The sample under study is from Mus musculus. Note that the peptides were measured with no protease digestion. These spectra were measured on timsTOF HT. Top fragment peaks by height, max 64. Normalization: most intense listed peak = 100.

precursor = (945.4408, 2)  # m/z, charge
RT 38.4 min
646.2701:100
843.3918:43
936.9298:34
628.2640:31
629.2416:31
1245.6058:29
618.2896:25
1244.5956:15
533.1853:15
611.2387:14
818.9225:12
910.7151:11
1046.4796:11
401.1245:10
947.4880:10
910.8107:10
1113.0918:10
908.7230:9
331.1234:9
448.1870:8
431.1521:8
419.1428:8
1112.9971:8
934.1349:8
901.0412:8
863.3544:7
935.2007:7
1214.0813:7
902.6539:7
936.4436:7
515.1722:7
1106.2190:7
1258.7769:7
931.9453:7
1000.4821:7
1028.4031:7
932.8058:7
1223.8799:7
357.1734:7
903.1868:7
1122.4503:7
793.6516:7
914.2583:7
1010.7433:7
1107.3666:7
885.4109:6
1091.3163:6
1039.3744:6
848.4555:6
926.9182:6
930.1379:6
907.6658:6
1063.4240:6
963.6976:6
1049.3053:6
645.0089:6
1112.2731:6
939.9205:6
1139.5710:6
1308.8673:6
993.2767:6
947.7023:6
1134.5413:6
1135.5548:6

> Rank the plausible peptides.
SDSENLPFRPEGLDQW [high]

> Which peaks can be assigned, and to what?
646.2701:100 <b6>
843.3918:43 <b15 2+>
936.9298:34 <parent-NH3 2+>
628.2640:31 <b6-H2O>
629.2416:31 <b6-NH3>
1245.6058:29 <unassigned>
618.2896:25 <y5>
1244.5956:15 <y10>
533.1853:15 <b5>
611.2387:14 <unassigned>
818.9225:12 <unassigned>
910.7151:11 <unassigned>
1046.4796:11 <b9>
401.1245:10 <b4-H2O>
947.4880:10 <unassigned>
910.8107:10 <unassigned>
1113.0918:10 <unassigned>
908.7230:9 <unassigned>
331.1234:9 <int SEN>
448.1870:8 <y3>
431.1521:8 <y3-NH3>
419.1428:8 <b4>
1112.9971:8 <unassigned>
934.1349:8 <unassigned>
901.0412:8 <unassigned>
863.3544:7 <unassigned>
935.2007:7 <unassigned>
1214.0813:7 <unassigned>
902.6539:7 <unassigned>
936.4436:7 <parent-H2O 2+>
515.1722:7 <b5-H2O>
1106.2190:7 <unassigned>
1258.7769:7 <unassigned>
931.9453:7 <unassigned>
1000.4821:7 <y8>
1028.4031:7 <unassigned>
932.8058:7 <unassigned>
1223.8799:7 <unassigned>
357.1734:7 <unassigned>
903.1868:7 <unassigned>
1122.4503:7 <unassigned>
793.6516:7 <unassigned>
914.2583:7 <unassigned>
1010.7433:7 <unassigned>
1107.3666:7 <unassigned>
885.4109:6 <unassigned>
1091.3163:6 <unassigned>
1039.3744:6 <unassigned>
848.4555:6 <unassigned>
926.9182:6 <unassigned>
930.1379:6 <unassigned>
907.6658:6 <unassigned>
1063.4240:6 <unassigned>
963.6976:6 <unassigned>
1049.3053:6 <unassigned>
645.0089:6 <unassigned>
1112.2731:6 <unassigned>
939.9205:6 <unassigned>
1139.5710:6 <unassigned>
1308.8673:6 <unassigned>
993.2767:6 <unassigned>
947.7023:6 <unassigned>
1134.5413:6 <unassigned>
1135.5548:6 <unassigned>

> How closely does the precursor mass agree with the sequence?
By calculation the m/z is 945.4369, which means an error of +4.2 ppm.